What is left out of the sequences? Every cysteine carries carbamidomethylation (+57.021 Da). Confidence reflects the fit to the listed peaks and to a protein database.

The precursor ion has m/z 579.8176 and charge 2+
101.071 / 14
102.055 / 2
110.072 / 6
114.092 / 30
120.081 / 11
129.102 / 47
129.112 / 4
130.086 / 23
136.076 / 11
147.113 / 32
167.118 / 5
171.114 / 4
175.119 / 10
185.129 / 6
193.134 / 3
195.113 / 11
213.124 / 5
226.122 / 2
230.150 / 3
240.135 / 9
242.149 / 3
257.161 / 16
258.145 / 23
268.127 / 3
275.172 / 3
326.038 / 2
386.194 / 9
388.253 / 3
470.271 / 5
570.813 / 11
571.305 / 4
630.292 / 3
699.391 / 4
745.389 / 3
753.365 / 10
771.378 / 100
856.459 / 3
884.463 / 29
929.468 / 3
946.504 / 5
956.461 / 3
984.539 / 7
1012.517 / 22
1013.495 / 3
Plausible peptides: {"LGHYATQLQK": "good"}
Modifications: none; Chemical formula: C52H83N15O15; Calculated monoisotopic mass: 1157.6193 Da; Bond coverage: 4 of 9; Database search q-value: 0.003; Protein: Signal transducer and activator of transcription 5A (STAT5A, P42229); Protein positions: 87-96; Taxon: Homo sapiens; Stretches of unproven order: L1-G2, H3-Q7
Fragment matches: 771.378 [b7]; 129.102 [y1-H2O]; 147.113 [y1]; 884.463 [b8]; 130.086 [y1-NH3]; 258.145 [y2-NH3]; 1012.517 [b9]; 257.161 [y2-H2O]; 101.071 [immonium Q]; 570.813 [parent-H2O 2+]; 136.076 [immonium Y]; 753.365 [b7-H2O]; 386.194 [b7 2+]; 110.072 [immonium H]; 171.114 [b2]; 571.305 [parent-NH3 2+]; 275.172 [y2]; 388.253 [y3]; 242.149 [int(QL)]

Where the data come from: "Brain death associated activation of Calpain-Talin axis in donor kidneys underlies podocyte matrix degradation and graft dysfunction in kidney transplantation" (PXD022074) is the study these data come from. The sample was obtained from Homo sapiens. Recorded for this sample: run type: fraction series; material: kidney cortex biopsy, pooled; fraction: gel slice 15. The digestion used trypsin. Instrument: Q Exactive HF.